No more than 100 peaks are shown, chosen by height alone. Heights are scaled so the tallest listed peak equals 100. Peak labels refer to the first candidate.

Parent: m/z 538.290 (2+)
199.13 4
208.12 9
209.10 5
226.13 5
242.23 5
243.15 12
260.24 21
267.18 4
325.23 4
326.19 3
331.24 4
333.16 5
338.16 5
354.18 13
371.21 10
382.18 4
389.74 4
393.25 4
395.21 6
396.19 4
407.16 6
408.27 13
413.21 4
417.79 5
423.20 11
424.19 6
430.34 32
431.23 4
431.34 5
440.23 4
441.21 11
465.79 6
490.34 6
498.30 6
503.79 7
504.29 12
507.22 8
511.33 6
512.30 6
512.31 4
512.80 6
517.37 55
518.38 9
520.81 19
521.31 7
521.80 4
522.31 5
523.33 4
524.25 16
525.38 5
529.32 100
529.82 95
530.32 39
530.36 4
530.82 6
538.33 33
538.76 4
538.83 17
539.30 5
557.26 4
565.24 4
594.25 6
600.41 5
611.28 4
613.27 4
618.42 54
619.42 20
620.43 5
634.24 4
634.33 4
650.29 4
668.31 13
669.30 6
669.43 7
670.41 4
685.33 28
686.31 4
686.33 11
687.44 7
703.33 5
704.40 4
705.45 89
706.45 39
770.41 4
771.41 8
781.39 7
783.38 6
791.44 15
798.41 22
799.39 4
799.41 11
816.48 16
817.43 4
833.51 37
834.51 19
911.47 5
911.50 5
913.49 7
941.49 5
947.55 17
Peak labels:
- y2 +LK, 260.24
- y4 +GI, 430.34
- y5 +S, 517.37
- y6 +T, 618.42
- y7 +S, 705.45
- y8 +Q, 833.51
- y9 +N, 947.55
- b2 +QN, 243.15
- b3 +Q, 371.21
- b7, 703.33
- y2-H2O, 242.23
- y6-H2O, 600.41
- y8-H2O^2+, 408.27
- b2-NH3, 226.13
- b3-NH3, 354.18
- b4-H2O, 440.23
- b4-NH3, 441.21
- b7-H2O, 685.33
- b8-H2O, 798.41
- b9-H2O, 911.47
- b8 or y8-NH3, 816.48
- prec-H2O^2+, 529.32
- y4 M+1, 431.23
- y5 M+1, 518.38
- y6 M+1, 619.42
- y7 M+1, 706.45
- y8 M+1, 834.51
Top hit: QNQSTSGILK
Probability correct: 99%
Mods: none | Elemental formula: C44H78N14O17 | Bond coverage: 8 of 9 | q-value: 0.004 | Organism: Saccharomyces cerevisiae | Precursor neutral mass: 1074.565 Da | Termini: one end was not made by the enzyme | Residues the ladder does not order: L9-K10

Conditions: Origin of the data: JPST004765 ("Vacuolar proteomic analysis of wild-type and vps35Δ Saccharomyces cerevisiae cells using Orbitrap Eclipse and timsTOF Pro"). The material is from Saccharomyces cerevisiae. Label-free proteomics of vacuoles isolated from wild-type and vps35Δ (retromer-deficient) Saccharomyces cerevisiae BY4741 cells harvested at stationary phase. The aim is to identify retromer cargoes that accumulate on vacuoles when retromer fails and that promote vacuolar membrane curvature linked to lipid droplet degradation. Sample conditions: strain: BY4741; material: isolated vacuoles; genotype: vps35 deletion; time: stationary phase. The proteins underwent trypsin digestion. Fragment tolerance: 0.5 m/z.